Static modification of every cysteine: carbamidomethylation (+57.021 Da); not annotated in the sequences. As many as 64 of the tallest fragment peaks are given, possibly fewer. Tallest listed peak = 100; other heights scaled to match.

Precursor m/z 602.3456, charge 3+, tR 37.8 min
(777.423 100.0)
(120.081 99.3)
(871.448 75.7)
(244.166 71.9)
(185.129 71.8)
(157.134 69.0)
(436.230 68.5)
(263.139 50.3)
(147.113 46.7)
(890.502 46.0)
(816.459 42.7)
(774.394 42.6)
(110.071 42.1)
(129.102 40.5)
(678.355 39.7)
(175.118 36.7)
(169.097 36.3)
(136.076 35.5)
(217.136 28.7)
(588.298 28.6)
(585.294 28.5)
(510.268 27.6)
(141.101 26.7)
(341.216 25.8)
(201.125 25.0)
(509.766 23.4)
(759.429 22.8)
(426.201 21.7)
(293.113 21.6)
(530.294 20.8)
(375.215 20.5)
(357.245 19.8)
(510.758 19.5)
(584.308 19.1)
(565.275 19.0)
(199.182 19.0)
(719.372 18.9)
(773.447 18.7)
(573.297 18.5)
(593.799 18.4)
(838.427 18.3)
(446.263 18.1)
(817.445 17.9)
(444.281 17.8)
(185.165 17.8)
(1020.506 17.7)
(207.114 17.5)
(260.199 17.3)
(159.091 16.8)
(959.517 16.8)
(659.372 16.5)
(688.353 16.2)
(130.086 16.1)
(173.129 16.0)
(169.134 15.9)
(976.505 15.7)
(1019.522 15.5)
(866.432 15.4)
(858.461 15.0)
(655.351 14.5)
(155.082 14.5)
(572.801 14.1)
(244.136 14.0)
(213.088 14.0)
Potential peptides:
* AQIHDLVLVGGSTR[Deamidated]IPK (0.45)
* AQIHDIVLVGGSTR[Deamidated]IPK (0.45)
Mass alone cannot separate the I and L versions.
Precursor neutral mass: 1804.015 Da
Ion assignments under the best match: b7 at 777.423; y2 at 244.166; y1 at 147.113; b8 at 890.502; y8 at 816.459; H immonium at 110.071; y1-H2O at 129.102; b6 at 678.355; y7 at 759.429; y3 at 357.245; b5 at 565.275; y1-NH3 at 130.086

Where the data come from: Taxon: Bos taurus. Experimental condition: strain: Holstein; material: rumen epithelium. The protease used was trypsin. Instrument = Q Exactive HF; fragmentation = HCD.